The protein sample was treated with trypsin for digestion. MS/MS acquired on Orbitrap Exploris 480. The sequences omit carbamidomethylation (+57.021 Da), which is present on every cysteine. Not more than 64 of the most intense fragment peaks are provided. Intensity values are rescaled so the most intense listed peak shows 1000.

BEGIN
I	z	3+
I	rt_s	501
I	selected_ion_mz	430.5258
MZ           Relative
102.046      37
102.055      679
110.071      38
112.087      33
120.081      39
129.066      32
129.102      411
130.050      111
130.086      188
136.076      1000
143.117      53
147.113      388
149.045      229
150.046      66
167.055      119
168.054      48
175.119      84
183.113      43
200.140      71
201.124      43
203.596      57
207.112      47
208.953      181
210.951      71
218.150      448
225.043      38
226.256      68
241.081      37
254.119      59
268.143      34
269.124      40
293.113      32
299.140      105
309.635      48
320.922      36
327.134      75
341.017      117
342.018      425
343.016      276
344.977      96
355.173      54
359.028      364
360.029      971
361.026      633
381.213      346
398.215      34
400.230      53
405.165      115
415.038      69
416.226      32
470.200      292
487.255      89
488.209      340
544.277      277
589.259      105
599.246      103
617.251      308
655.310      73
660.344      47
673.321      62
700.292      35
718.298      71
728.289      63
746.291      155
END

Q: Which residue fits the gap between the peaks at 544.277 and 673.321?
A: The gap equals 129.044 and corresponds to glutamate (E), which has a residue mass of 129.043.

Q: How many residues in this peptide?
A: It has 10 residues.

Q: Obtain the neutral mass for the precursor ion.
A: 1288.556 Da, where the mass equals 3 times (m/z − 1.00728).

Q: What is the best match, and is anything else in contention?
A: ERSDEEYYAK
Confidence: firm, 99%

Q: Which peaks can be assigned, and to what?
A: 147.113 [y(1) +K] | 218.150 [y(2) +A] | 381.213 [y(3) +Y] | 544.277 [y(4) +Y] | 673.321 [y(5) +E] | 488.209 [b(4)] | 617.251 [b(5) +E] | 746.291 [b(6) +E] | 129.102 [y(1)-H2O] | 130.086 [y(1)-NH3] | 200.140 [y(2)-H2O] | 201.124 [y(2)-NH3] | 655.310 [y(5)-H2O] | 268.143 [b(2)-H2O] | 269.124 [b(2)-NH3] | 355.173 [b(3)-H2O] | 470.200 [b(4)-H2O] | 599.246 [b(5)-H2O] | 728.289 [b(6)-H2O] | 102.055 [a(1)] | 589.259 [a(5)] | 718.298 [a(6)] | 293.113 [internal EY] | 299.140 [internal YY-CO] | 327.134 [internal YY] | 112.087 [imm. R-NH3] | 136.076 [imm. Y]

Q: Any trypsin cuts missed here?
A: Uncut after R2; total 1.

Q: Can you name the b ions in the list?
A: b4, b5 and b6.

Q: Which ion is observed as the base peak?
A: Assignment for m/z 136.076: imm. Y, i.e. the immonium ion of tyrosine.